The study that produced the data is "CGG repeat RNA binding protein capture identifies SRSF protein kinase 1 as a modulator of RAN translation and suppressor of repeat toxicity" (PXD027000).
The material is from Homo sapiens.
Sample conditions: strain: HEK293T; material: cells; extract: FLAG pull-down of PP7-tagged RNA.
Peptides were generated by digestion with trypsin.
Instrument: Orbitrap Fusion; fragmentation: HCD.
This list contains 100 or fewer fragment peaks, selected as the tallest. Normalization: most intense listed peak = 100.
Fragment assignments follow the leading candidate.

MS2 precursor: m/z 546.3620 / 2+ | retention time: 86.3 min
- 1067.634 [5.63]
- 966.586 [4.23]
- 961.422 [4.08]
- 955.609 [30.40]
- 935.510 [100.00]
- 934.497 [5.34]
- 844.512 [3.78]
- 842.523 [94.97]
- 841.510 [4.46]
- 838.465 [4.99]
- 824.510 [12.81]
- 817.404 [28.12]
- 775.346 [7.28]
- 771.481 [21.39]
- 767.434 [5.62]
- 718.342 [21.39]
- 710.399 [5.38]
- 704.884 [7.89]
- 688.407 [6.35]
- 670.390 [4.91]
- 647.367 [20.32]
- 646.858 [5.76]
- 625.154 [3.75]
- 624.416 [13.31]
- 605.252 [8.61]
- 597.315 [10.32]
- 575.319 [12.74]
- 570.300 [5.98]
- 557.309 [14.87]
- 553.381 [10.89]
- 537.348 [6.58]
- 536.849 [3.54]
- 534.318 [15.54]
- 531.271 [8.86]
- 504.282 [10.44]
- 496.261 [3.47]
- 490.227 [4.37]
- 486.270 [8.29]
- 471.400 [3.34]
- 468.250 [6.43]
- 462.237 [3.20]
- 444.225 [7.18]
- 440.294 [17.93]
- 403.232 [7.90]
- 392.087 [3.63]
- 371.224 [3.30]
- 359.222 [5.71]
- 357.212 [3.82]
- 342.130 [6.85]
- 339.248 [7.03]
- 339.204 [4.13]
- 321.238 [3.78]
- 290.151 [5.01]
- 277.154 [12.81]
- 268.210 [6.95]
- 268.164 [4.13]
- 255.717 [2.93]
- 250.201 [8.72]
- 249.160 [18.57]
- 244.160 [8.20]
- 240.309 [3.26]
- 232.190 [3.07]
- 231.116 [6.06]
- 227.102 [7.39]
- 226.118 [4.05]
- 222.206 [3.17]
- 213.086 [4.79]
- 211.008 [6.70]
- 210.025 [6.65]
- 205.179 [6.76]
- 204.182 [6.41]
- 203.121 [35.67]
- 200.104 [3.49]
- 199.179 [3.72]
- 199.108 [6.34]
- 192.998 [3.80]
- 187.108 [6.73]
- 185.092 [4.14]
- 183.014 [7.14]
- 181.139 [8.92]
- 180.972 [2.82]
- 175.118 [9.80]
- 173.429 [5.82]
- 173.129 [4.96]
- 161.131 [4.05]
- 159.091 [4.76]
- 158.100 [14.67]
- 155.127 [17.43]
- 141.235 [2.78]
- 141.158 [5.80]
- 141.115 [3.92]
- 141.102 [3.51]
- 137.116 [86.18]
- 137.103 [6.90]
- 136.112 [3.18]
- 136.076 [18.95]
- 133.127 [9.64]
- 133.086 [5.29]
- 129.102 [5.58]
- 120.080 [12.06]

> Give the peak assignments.
155.127 = y1 | 268.210 = y2 | 339.248 = y3 | 440.294 = y4 | 553.381 = y5 | 624.416 = y6 | 771.481 = y7 | 842.523 = y8 | 955.609 = y9 | 250.201 = b2 | 321.238 = b3 | 824.510 = b8 | 137.116 = y1-H2O | 232.190 = b2-H2O | 222.206 = a2 | 290.151 = int. AFA | 357.212 = int. AITA | 403.232 = int. IAFA | 120.080 = immonium F

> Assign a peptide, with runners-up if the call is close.
K(+8)IAFAITAIK(+8)
Posterior probability: 99%